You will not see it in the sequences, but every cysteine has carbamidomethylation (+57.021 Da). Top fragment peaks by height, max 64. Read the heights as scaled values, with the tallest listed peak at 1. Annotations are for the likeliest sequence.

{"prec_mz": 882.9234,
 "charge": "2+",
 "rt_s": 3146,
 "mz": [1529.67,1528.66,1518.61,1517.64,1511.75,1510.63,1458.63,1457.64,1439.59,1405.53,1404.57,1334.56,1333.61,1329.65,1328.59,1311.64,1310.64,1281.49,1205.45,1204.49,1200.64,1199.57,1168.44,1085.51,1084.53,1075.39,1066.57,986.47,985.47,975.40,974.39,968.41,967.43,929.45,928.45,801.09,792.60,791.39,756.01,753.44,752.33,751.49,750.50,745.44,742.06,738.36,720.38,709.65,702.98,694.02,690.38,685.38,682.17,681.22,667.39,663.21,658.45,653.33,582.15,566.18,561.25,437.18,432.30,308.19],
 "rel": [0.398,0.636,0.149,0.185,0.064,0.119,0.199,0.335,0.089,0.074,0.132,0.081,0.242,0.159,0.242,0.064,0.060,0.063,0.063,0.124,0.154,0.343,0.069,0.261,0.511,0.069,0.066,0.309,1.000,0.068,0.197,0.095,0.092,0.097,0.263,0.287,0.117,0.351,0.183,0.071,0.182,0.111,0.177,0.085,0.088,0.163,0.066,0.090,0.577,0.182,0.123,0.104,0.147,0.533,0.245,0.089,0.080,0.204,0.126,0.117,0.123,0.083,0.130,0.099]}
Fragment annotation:
- b3+, 308.19
- y4+, 432.30
- b4+, 437.18
- y5+, 561.25
- b5+, 566.18
- a6+, 653.33
- b6-H2O+, 663.21
- b12++, 667.39
- b6+, 681.22
- b6+ isotope, 682.17
- y6+, 690.38
- b13++, 702.98
- y13-H2O++, 720.38
- a7+, 752.33
- y14-H2O++, 756.01
- y7+, 791.39
- y8+, 928.45
- y8+ isotope, 929.45
- y9-H2O+, 967.43
- y9-NH3+, 968.41
- b9+, 974.39
- b9+ isotope, 975.40
- y9+, 985.47
- y9+ isotope, 986.47
- y10-H2O+, 1066.57
- b10+, 1075.39
- y10+, 1084.53
- y10+ isotope, 1085.51
- y11+, 1199.57
- y11+ isotope, 1200.64
- b11+, 1204.49
- b11+ isotope, 1205.45
- y12-H2O+, 1310.64
- y12-NH3+, 1311.64
- y12+, 1328.59
- y12+ isotope, 1329.65
- b12+, 1333.61
- b12+ isotope, 1334.56
- b13+, 1404.57
- b13+ isotope, 1405.53
- y13-H2O+, 1439.59
- y13+, 1457.64
- y13+ isotope, 1458.63
- y14-H2O+, 1510.63
- b14+, 1517.64
- b14+ isotope, 1518.61
- y14+, 1528.66
- y14+ isotope, 1529.67
Putative peptide: VHAEEDVGHTEEALTK
Certainty: 99%
Modifications: none; Elemental formula: C74H117N21O29; Precursor error: -0.2 ppm; Explained intensity: 84%; Protein match: Iron-containing redox enzyme family protein (Bd2464, Q6MKD5); Species: Bdellovibrio bacteriovorus; Precursor neutral mass: 1763.832 Da; Order not shown by the fragments: V1-H2, T15-K16

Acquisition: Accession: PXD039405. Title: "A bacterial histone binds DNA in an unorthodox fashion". The sample: organism: Bdellovibrio bacteriovorus; material: cells; extract: sucrose gradient top fraction (soluble cytosolic proteins); method: LTQ Orbitrap Velos, CID, 120 min stepped gradient. The proteins had been digested by trypsin. MS2 fragmentation method: CID. Fragment m/z values are accurate only to about 0.5.